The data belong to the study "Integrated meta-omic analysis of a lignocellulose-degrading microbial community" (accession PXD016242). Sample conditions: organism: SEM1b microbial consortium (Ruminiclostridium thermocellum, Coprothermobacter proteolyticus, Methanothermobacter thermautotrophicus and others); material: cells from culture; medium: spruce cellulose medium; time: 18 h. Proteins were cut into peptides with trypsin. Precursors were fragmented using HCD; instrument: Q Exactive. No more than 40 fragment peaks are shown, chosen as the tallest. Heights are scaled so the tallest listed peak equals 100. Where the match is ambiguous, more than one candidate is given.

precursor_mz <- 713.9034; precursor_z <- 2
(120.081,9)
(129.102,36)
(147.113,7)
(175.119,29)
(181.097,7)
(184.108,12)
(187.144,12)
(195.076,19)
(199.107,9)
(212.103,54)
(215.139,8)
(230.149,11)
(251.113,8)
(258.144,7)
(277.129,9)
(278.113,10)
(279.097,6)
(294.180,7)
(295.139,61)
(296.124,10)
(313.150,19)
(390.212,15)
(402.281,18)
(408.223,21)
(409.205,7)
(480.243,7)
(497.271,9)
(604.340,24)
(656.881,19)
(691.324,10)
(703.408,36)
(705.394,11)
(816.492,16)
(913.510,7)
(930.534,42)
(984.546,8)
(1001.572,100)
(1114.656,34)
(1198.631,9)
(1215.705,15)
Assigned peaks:
y9: 1001.57
b3-H2O: 295.14
b2: 212.10
y8: 930.53
y6: 703.41
y10: 1114.66
y1: 175.12
y5: 604.34
b4-H2O: 408.22
y12^2+: 656.88
b2-NH3: 195.08
b3: 313.15
y3: 402.28
y7: 816.49
y11: 1215.71
a2: 184.11
int TI-CO: 187.14
precursor-NH3^2+: 705.39
b3-NH3: 296.12
int PT: 199.11
b5: 497.27
y9-NH3: 984.55
int TI: 215.14
int PT-H2O: 181.10
b5-NH3: 480.24
b4-NH3: 409.21
y8-NH3: 913.51
What it could be:
1. NPTIANLVSDVKR	99%
PTMs: none
Molecular formula: C61H107N19O20
Error: -1.2 ppm
Intensity explained: 81%
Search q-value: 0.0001
Protein: Methyl-coenzyme M reductase II subunit beta (mrtB, P21111)
Protein positions: 32-44
Protein's organism: Methanothermobacter thermautotrophicus
Observed mass: 1425.792 Da
Residues the ladder does not order: S9-D10, V11-K12